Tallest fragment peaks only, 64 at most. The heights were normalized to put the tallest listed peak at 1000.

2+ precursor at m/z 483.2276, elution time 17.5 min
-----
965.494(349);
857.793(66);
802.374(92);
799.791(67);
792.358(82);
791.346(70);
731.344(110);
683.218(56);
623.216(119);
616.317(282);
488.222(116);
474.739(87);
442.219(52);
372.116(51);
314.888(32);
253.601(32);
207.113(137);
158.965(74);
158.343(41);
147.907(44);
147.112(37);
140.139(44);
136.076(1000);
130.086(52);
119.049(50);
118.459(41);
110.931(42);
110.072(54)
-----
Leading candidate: YADHNPVK + a sodium ion in place of a proton (+21.982 Da) (site open)
Chance of being right: 0.90
From protein: Endonuclease/exonuclease/phosphatase domain-containing protein (HMPREF9195_01522, A0AA87NLS0)
Position in protein: 353-360
Measured neutral mass: 964.441 Da
Interpreted peaks: 110.072 is H immonium, 130.086 is y1-NH3, 136.076 is Y immonium, 147.112 is y1, 207.113 is a2, 372.116 is b3, 623.216 is b5, 731.344 is y6, 802.374 is y7

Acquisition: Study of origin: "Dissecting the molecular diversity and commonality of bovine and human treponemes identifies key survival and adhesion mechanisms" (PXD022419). The sample was digested using trypsin. MS/MS acquired on Q Exactive.